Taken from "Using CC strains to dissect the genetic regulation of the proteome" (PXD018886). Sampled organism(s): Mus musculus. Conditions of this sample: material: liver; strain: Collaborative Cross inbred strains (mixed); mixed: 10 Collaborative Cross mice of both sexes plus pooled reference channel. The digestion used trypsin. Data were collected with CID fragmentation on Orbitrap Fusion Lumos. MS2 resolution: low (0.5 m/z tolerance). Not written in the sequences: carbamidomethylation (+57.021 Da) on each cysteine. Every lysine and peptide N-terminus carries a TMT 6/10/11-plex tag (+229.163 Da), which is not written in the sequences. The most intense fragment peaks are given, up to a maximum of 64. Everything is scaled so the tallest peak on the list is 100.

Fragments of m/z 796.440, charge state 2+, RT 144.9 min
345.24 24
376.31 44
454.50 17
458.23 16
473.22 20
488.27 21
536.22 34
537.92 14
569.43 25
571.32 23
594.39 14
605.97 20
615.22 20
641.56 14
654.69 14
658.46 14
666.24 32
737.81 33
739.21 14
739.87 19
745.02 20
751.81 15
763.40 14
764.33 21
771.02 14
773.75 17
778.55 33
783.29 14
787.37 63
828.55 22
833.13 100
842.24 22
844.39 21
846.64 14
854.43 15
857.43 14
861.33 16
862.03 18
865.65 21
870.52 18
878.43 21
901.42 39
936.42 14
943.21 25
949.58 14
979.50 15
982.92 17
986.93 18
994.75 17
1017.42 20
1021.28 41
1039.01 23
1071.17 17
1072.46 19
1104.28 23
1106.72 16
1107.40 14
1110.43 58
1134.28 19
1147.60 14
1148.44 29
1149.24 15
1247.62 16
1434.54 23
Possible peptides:
1) DLLSWMESIIR	good, 95%
Modifications: only the fixed ones
Calculated mass: 1590.8643 Da
Explained intensity: 17%
Bonds covered: 6 of 10
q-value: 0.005
Observed mass: 1590.865 Da
Residues whose order the peaks leave open: M6-E7, S8-R11
Annotated peaks:
b1+	345.24
b2+	458.23
y4+	488.27
b3+	571.32
b4+	658.46
precursor-H2O++	787.37
b5+	844.39
y8+	1021.28
y10+	1247.62